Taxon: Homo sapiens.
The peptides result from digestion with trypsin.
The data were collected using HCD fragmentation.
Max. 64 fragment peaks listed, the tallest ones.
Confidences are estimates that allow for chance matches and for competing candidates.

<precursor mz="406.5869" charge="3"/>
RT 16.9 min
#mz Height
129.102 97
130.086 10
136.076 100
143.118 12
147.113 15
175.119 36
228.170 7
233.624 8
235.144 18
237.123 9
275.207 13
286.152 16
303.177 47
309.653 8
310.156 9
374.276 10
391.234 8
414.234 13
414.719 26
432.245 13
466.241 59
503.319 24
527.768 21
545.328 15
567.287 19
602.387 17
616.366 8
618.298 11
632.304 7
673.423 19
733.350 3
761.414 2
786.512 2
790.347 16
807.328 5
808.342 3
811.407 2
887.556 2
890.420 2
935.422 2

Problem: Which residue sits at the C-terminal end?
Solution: Lysine, symbol K.

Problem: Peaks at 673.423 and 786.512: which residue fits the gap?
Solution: The step is 113.089; leucine or isoleucine (L/I) has residue mass 113.084 and matches it.

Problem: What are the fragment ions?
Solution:
| m/z | ion |
|---|---|
| 129.102 | y(1)-18 |
| 130.086 | y(1)-17 |
| 147.113 | y(1) |
| 275.207 | y(2) |
| 374.276 | y(3) |
| 414.234 | b(4)-18 |
| 432.245 | b(4) |
| 503.319 | y(4) |
| 545.328 | b(5) |
| 602.387 | y(5) |
| 616.366 | b(6) |
| 673.423 | y(6) |
| 786.512 | y(7) |
| 887.556 | y(8) |

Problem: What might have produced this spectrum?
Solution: KTTTIAVEVKK - very high, 99%

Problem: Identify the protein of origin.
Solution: Vigilin (HDLBP, Q00341), residues 294 to 304.

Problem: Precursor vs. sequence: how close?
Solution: From the calculated m/z, 406.5870, an error of -0.2 ppm follows.